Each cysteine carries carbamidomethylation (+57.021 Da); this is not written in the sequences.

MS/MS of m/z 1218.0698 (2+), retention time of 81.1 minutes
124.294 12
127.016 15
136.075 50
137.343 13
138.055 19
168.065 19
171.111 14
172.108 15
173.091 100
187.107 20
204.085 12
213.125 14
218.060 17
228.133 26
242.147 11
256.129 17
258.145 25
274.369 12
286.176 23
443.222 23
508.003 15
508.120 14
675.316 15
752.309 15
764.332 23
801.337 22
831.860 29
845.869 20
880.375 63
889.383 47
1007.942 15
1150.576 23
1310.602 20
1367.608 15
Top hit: SAVQGPPERDLCGCYSVSSVLPG
Conf.: highly likely
Other contenders: nothing close
Modified residues: only the fixed ones
Molecular formula: C102H163N29O36S2
Precursor error: -0.3 ppm
Explained intensity: 64%
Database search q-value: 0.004
Peptide ends: one end was not made by the enzyme
Order taken from the database: S1-V3, Q4-G5, P6-L11, G13-C14, V17-V20, P22-G23
Ions assigned:
124.294 12 n/a
127.016 15 n/a
136.075 50 imm Y
137.343 13 n/a
138.055 19 n/a
168.065 19 n/a
171.111 14 int AV
172.108 15 n/a
173.091 100 y2
187.107 20 int SV
204.085 12 n/a
213.125 14 n/a
218.060 17 int CG
228.133 26 int VQ
242.147 11 n/a
256.129 17 n/a
258.145 25 b3
274.369 12 n/a
286.176 23 y3
443.222 23 b5
508.003 15 n/a
508.120 14 n/a
675.316 15 b13-H2O^2+
752.309 15 n/a
764.332 23 b14^2+
801.337 22 n/a
831.860 29 n/a
845.869 20 b15^2+
880.375 63 b16-H2O^2+
889.383 47 b16^2+
1007.942 15 n/a
1150.576 23 b11
1310.602 20 b12
1367.608 15 n/a

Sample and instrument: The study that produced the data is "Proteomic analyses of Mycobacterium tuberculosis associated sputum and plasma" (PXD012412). Species in the dataset: Mycobacterium tuberculosis and Homo sapiens. Conditions of this sample: extract: FASP tryptic digest. Proteins were proteolysed with trypsin. The spectra come from Q Exactive, and fragmentation was by HCD.